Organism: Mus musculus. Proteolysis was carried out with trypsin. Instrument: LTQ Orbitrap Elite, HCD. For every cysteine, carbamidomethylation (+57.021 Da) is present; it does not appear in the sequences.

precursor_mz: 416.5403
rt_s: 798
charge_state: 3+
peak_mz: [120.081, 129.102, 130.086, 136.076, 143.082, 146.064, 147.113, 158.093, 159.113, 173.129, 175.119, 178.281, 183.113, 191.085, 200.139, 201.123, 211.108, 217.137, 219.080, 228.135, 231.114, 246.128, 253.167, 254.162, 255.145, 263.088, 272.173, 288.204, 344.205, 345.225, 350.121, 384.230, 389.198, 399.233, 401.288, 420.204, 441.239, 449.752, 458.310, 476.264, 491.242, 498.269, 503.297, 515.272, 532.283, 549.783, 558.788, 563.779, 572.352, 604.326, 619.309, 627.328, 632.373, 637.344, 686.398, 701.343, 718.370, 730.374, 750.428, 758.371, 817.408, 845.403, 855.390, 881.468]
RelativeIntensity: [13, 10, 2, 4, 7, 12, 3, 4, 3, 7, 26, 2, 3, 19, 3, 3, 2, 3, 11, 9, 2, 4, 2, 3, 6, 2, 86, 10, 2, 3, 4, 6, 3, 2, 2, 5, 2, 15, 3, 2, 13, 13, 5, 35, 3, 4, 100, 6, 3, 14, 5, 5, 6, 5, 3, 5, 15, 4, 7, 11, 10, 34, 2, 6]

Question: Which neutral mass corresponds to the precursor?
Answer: Subtract 1.00728 from the m/z and multiply the result by 3: 1246.599 Da.

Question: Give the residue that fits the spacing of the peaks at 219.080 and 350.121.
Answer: Observed 131.041, residue mass 131.040, matched to methionine (M).

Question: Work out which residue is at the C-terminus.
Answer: R (arginine).

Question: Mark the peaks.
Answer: y(1) 175.119; y(2) 272.173; y(4) 498.269; y(6) 2+ 384.230; y(7) 2+ 449.752; y(8) 2+ 515.272; y(9) 2+ 558.788; b(2) 219.080; b(3) 350.121; y(1)-NH3 158.093; y(2)-H2O 254.162; y(2)-NH3 255.145; y(5)-NH3 637.344; y(6)-NH3 750.428; y(7)-NH3 881.468; y(7)-NH3 2+ 441.239; y(9)-H2O 2+ 549.783; a(2) 191.085; int MM 263.088

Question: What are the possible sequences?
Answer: MSMMIRPEPR
Estimated confidence: 0.99
Lower-ranked matches: none

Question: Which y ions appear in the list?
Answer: y1, y2, y4, y6, y7, y8 and y9.